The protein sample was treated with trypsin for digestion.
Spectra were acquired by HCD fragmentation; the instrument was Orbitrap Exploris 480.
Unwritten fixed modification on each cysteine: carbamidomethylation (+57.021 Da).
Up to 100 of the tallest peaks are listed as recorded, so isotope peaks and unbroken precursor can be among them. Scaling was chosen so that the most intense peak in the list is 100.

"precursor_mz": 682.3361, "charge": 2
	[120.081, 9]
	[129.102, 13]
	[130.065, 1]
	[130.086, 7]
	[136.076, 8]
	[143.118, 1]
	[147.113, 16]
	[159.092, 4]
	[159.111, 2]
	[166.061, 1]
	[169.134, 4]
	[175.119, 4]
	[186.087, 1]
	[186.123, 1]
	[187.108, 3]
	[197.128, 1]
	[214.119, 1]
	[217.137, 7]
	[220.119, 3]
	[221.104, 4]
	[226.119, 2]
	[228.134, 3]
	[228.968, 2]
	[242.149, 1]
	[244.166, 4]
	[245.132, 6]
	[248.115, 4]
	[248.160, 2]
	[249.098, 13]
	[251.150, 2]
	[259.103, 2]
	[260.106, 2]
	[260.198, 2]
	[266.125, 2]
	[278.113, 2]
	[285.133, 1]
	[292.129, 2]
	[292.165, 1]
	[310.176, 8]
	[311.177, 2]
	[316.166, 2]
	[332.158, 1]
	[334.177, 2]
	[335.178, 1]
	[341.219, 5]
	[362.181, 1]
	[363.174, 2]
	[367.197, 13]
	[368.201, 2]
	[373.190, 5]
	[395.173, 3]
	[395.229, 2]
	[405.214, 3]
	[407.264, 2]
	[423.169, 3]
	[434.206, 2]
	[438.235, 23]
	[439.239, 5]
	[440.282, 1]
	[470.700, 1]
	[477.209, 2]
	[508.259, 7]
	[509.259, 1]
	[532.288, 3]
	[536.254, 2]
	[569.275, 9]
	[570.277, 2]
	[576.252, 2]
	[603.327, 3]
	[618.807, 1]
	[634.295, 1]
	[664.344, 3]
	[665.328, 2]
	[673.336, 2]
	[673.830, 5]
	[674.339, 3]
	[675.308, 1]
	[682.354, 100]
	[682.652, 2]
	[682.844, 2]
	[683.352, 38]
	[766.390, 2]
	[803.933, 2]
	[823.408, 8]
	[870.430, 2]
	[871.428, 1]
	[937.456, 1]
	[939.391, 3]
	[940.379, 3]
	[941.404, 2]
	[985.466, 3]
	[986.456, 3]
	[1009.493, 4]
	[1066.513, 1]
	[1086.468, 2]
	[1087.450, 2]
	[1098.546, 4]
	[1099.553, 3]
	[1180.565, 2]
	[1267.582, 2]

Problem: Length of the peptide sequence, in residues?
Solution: The peptide has 11 residues.

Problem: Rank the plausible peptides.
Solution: {"QHLDSFNDFIK": 0.99}

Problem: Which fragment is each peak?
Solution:
* 147.113 = y1
* 129.102 = y1-H2O
* 249.098 = b2-NH3
* 120.081 = immonium F
* 130.086 = y1-NH3
* 673.830 = precursor-NH3²⁺
* 1098.546 = y9
* 248.115 = b2-H2O
* 985.466 = y8
* 940.379 = b8-NH3
* 939.391 = b8-H2O
* 1099.553 = y9+i
* 260.198 = y2
* 673.336 = precursor-H2O²⁺
* 266.125 = b2
* 766.390 = y6-NH3
* 477.209 = b4-NH3
* 1087.450 = b9-NH3
* 870.430 = y7
* 1086.468 = b9-H2O
* 407.264 = y3
* 362.181 = b3-NH3
* 871.428 = y7+i
* 470.700 = b8-NH3²⁺